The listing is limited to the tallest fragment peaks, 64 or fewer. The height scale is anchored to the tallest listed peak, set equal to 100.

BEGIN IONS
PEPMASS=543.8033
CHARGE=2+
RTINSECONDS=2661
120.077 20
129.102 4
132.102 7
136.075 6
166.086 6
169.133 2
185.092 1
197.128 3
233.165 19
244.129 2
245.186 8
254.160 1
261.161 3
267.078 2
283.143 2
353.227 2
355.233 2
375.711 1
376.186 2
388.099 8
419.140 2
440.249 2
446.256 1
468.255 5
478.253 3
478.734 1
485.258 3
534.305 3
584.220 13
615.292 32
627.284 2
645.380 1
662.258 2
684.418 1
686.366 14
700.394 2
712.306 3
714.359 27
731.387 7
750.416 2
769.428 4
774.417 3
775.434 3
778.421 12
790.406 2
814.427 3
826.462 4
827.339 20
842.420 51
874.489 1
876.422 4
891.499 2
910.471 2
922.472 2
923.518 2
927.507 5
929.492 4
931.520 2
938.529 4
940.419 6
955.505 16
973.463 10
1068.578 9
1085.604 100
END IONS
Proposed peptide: RPVDM[Oxidation]VQLL (prob. 99%)
PTMs: oxidation on M5 | Elemental formula: C47H83N13O14S | Mass error: +1.6 ppm | Bonds covered: 7 of 8 | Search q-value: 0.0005 | Source protein: Msx2-interacting protein (SPEN, Q96T58) | Residues: 3494-3502
Assignments: y_1 = 132.102 | y_2 = 245.186 | b_2 = 254.160 | b_3 = 353.227 | y_3-H2O = 355.233 | b_4 = 468.255 | b_8²⁺ = 478.253 | b_5 = 615.292 | a_6 = 686.366 | b_6 = 714.359 | b_7-CH4SO = 778.421 | a_7 = 814.427 | b_7 = 842.420 | b_8-CH4SO = 891.499 | a_8 = 927.507 | b_8 = 955.505

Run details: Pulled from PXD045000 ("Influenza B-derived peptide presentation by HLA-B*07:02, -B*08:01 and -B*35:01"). The material is from Homo sapiens. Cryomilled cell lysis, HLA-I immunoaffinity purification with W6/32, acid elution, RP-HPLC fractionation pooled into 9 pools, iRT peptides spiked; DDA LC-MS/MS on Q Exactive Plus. Prep note: protease digestion skipped.